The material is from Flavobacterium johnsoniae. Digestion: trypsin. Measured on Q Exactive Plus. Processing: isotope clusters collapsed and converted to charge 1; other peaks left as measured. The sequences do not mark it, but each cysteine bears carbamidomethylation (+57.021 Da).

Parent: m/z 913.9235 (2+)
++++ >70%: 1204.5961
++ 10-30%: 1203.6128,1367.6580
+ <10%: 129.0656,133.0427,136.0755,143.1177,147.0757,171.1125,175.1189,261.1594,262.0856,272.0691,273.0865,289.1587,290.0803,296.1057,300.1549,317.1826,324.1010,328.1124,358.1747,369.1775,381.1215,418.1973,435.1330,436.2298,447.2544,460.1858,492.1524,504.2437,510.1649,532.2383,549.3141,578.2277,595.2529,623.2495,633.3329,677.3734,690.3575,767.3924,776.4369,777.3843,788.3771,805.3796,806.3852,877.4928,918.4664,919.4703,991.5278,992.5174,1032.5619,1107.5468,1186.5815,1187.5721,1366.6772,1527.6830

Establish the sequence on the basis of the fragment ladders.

From precursor m/z 913.9235 and charge 2+, the neutral mass comes to 1825.832 Da.

y series, read from the C-terminus, starting from water plus a proton (19.018):
y1 175.1189: +156.1011 = R
y2 289.1587: +114.0398 = N
y3 436.2298: +147.0711 = F
y4 549.3141: +113.0843 = L/I
y5 677.3734: +128.0593 = Q
y6 776.4369: +99.0635 = V
y7 877.4928: +101.0559 = T
y8 992.5174: +115.0246 = maybe D
y9 1107.5468: +115.0294 = D
y10 1204.5961: +97.0493 = P
y11 1367.6580: +163.0619 = Y
y12 1527.6830: +160.0250 = C(+57.02)
MH+ minus the last y ion: 299.16 = a gap that could be L/I + W

Series: b; read from: N-terminus; start: a proton (1.007):
b2 171.1125: +170.1052 = a gap that could be A + V, or G + L/I
b3 300.1549: +129.0424 = E
b4 460.1858: +160.0309 = C(+57.02)
b5 623.2495: +163.0637 = Y

Combined: <170.1052>ECYPD<115.0246>TVQLFNR. These steps give only the mass of each gap. L = Leu or Ile.

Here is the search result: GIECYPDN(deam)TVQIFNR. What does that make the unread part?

GI weighs 170.106, for the gap of 170.1052.
N(deam) weighs 115.027, for the gap of 115.0246.
Its calculated mass is 1825.830 Da, and the precursor gives 1825.832.

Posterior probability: 98%
Explained peaks:
  133.0427 C(cam) immonium
  136.0755 Y immonium
  143.1177 a2
  171.1125 b2
  175.1189 y1
  261.1594 int. IF
  262.0856 int. EC-CO
  272.0691 int. EC-H2O
  289.1587 y2
  290.0803 int. EC
  296.1057 int. CY-CO
  300.1549 b3
  324.1010 int. CY
  328.1124 int. PDN(deam)
  436.2298 y3
  460.1858 b4
  549.3141 y4
  595.2529 a5
  623.2495 b5
  677.3734 y5
  776.4369 y6
  877.4928 y7
  992.5174 y8
  1107.5468 y9
  1186.5815 y10-H2O
  1187.5721 y10-NH3
  1204.5961 y10
  1367.6580 y11
  1527.6830 y12